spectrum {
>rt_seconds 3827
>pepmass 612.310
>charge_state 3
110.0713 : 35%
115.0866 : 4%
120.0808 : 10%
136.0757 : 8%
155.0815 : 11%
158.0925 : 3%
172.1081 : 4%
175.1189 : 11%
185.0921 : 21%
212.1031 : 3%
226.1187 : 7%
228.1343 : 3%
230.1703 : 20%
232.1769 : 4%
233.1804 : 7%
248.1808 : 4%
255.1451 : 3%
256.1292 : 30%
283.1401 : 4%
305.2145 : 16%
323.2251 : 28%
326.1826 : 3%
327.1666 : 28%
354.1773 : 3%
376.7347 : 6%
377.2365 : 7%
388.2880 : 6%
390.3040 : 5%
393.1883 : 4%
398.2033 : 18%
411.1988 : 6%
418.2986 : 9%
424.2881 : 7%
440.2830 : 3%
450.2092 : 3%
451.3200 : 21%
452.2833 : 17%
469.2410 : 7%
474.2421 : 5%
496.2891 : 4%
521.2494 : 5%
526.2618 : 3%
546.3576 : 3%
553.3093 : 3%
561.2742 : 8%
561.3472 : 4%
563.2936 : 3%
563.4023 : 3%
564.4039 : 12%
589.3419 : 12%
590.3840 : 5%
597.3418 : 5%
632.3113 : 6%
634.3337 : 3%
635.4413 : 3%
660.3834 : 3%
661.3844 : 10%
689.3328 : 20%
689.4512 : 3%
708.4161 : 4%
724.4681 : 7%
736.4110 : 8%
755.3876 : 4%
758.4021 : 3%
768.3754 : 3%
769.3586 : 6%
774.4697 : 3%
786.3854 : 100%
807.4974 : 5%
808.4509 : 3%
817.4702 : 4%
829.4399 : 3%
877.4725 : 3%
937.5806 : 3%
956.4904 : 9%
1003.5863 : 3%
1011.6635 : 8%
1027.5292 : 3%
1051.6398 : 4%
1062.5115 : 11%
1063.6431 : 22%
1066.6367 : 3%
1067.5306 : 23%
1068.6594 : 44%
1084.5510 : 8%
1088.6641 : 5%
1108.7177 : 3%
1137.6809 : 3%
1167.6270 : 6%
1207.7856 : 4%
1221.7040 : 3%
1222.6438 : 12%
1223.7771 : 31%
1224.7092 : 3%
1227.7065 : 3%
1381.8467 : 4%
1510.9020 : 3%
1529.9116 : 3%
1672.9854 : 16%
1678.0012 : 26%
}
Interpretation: (ac)-AAAAAAGPGAGAGIPGASGGGGAR
Assignment confidence: almost certain, 99%
Next best: none in contention
Chemical formula: C75H123N27O27; Calculated mass: 1833.9082 Da; Matched intensity: 36%; Bonds covered: 15 of 23; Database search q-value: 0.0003; Protein match: Solute carrier family 35 member E1 (Slc35e1, P0C6B1); Protein positions: 2-25; Measured neutral mass: 1833.908 Da; Order not fixed by the main ion series: A1-A2, P8-A10, G13-I14, G19-A23
Assignments: {"158.0925": "y1-NH3+", "175.1189": "y1+", "185.0921": "b2+", "212.1031": "int GPG", "226.1187": "int AGP", "228.1343": "a3+", "256.1292": "b3+", "283.1401": "int AGPG", "327.1666": "b4+", "354.1773": "int PGAGA", "398.2033": "b5+", "411.1988": "int PGAGAG", "469.2410": "b6+", "474.2421": "y6+", "526.2618": "b7+", "561.2742": "y7+", "632.3113": "y8+", "689.3328": "y9+", "768.3754": "y10-H2O+", "769.3586": "y10-NH3+", "786.3854": "y10+", "956.4904": "y12+", "1027.5292": "y13+", "1067.5306": "y14-NH3+", "1084.5510": "y14+"}

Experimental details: The biological material was derived from Rattus norvegicus. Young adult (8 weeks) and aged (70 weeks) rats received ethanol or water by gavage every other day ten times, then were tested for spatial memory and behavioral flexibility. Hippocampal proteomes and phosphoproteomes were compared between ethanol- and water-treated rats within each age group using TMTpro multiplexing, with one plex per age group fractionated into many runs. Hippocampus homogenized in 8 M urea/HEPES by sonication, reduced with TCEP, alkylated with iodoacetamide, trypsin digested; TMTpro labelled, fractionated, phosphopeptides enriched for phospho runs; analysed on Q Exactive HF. The digest was prepared with trypsin. The instrument was Q Exactive HF.